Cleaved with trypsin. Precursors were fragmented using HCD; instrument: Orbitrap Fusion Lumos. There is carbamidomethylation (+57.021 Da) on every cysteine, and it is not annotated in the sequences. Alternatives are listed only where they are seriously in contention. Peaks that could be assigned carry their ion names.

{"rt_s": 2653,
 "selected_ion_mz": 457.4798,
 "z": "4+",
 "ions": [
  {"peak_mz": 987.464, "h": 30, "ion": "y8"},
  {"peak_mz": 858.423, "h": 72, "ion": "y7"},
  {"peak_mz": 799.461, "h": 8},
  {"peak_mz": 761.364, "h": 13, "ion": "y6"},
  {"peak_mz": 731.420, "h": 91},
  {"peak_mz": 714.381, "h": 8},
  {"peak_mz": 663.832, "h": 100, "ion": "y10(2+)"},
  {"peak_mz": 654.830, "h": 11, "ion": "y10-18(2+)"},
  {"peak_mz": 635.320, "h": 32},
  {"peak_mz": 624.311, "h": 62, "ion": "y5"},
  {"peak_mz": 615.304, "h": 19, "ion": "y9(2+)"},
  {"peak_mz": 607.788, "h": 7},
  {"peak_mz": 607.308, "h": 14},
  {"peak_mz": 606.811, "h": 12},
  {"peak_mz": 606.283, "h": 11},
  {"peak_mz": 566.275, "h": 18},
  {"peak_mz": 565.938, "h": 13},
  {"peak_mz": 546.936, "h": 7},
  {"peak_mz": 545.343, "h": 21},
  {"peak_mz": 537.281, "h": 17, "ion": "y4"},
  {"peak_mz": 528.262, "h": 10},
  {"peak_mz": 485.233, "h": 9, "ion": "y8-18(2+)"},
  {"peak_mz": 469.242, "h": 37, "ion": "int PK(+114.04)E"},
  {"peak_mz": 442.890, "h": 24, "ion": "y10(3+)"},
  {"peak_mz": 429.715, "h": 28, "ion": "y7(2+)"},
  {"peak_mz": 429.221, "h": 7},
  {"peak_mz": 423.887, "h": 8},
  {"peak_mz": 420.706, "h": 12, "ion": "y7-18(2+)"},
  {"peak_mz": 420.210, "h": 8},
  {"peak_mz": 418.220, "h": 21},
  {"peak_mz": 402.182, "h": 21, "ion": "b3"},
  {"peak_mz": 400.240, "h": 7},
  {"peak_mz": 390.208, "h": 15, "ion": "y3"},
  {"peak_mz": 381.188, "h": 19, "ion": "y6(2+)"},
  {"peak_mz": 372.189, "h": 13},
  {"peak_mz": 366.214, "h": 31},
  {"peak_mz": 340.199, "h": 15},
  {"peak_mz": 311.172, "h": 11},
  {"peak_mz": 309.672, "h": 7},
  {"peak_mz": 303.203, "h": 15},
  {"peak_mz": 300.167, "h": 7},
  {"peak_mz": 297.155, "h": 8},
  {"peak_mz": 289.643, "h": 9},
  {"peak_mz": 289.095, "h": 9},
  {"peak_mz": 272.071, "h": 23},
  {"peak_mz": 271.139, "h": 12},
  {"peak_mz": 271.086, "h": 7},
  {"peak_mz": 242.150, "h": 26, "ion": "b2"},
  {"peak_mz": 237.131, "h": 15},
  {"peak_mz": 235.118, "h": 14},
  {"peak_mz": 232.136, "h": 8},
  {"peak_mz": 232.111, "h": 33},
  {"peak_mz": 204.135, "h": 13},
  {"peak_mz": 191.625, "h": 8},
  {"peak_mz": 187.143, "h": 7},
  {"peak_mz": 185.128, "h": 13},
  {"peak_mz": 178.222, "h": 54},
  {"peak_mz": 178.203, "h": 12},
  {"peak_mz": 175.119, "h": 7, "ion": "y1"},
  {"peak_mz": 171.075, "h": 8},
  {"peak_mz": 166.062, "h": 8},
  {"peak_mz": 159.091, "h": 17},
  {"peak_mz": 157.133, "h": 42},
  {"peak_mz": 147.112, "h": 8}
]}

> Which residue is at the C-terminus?
Arginine, i.e. R.

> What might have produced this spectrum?
IQCVPK(+114.04)EPHSFQSR (prob. 0.99)